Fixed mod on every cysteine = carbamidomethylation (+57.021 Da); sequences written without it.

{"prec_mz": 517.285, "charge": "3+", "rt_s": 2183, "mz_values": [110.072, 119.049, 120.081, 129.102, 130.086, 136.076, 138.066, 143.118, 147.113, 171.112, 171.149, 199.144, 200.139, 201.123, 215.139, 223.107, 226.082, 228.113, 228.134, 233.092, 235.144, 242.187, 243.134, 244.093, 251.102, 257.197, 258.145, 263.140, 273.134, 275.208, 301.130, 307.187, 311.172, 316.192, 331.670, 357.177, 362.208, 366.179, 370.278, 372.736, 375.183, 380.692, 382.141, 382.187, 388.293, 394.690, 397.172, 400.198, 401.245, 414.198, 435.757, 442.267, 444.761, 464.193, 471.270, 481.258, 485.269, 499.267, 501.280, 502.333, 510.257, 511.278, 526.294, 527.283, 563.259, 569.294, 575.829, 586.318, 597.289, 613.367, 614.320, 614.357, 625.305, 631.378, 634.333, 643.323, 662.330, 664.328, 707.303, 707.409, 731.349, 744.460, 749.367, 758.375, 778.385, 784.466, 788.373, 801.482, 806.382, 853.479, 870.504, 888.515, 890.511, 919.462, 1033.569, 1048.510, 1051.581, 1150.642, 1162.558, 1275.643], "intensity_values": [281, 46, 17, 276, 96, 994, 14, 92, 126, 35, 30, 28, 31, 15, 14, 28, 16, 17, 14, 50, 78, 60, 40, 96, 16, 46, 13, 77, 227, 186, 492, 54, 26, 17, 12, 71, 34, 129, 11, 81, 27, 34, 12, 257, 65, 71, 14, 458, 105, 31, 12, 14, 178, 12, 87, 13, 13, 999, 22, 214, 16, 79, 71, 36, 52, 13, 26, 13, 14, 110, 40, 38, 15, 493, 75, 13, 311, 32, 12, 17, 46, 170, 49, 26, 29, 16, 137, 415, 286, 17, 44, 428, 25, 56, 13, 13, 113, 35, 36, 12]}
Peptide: HYVVYSGLENIKK
Estimated confidence: 99%
Mods: none
Elemental formula: C72H112N18O20
Calculated monoisotopic mass: 1548.8300 Da
Bond coverage: 11 of 12
Protein: NmrA-like family domain-containing protein 1 (NMRAL1, Q9HBL8)
Protein's organism: Homo sapiens
Measured neutral mass: 1548.833 Da
Residues whose order the peaks leave open: H1-Y2
Peak annotations: immonium H = 110.07, y1-H2O = 129.10, y1-NH3 = 130.09, immonium Y = 136.08, int. GL-CO = 143.12, y1 = 147.11, int. GL = 171.11, int. VV-CO = 171.15, int. VV = 199.14, int. NI-CO = 200.14, int. LE-CO = 215.14, int. YS-CO = 223.11, int. EN-H2O = 226.08, int. NI = 228.13, int. YS-H2O = 233.09, int. YV-CO = 235.14, int. IK = 242.19, int. LE = 243.13, int. EN = 244.09, int. YS = 251.10, y2-H2O = 257.20, int. SGL = 258.15, int. YV = 263.14, a2 = 273.13, y2 = 275.21, b2 = 301.13, y5-H2O^2+ = 307.19, y5^2+ = 316.19, b5^2+ = 331.67, int. LEN = 357.18, int. YVV = 362.21, b6-H2O^2+ = 366.18, y3-H2O = 370.28, y6^2+ = 372.74, b6^2+ = 375.18, b3-H2O = 382.19, y3 = 388.29, b7-H2O^2+ = 394.69, b3 = 400.20, y7^2+ = 401.25, int. GLEN = 414.20, y8-H2O^2+ = 435.76, y8^2+ = 444.76, a4 = 471.27, b4-H2O = 481.26, int. ENIK = 485.27, b4 = 499.27, y4 = 502.33, parent-H2O^3+ = 511.28, y9^2+ = 526.29, y10^2+ = 575.83, y5-H2O = 613.37, y5-NH3 = 614.36, y5 = 631.38, a5 = 634.33, b5 = 662.33, b6-H2O = 731.35, y6 = 744.46, b6 = 749.37, a7 = 778.39, y7-NH3 = 784.47, b7-H2O = 788.37, y7 = 801.48, b7 = 806.38, y8-H2O = 870.50, y8 = 888.52, b8 = 919.46, y9-H2O = 1033.57, b9 = 1048.51, y9 = 1051.58, y10 = 1150.64, b10 = 1162.56, b11 = 1275.64

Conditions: Source species: Homo sapiens. Which fragmentation method? HCD.